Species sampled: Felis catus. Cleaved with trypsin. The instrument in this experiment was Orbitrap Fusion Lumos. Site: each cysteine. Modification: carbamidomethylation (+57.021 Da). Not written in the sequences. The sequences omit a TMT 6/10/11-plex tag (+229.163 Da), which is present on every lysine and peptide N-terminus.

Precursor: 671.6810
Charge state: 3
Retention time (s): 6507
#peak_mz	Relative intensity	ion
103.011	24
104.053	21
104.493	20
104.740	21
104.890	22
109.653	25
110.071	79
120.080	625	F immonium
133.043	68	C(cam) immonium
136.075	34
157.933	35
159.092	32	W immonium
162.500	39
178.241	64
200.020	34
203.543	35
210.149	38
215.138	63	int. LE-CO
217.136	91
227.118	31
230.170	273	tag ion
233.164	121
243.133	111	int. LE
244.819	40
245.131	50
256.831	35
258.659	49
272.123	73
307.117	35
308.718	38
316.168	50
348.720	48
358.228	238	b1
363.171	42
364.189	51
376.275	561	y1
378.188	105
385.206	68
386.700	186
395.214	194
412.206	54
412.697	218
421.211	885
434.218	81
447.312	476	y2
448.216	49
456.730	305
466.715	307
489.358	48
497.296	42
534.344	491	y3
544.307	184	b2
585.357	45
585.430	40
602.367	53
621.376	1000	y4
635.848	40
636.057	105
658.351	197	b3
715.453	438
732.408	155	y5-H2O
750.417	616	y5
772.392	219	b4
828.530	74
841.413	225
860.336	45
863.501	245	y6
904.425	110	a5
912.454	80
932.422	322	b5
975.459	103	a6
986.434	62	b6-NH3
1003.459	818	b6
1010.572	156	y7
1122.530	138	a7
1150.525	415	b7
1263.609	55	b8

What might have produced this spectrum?
QWNNCAFLESSAK (prob. 99%)

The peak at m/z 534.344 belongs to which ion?
m/z 534.344 is labelled y3, which refers to the last 3 residues (SAK), charge 1+.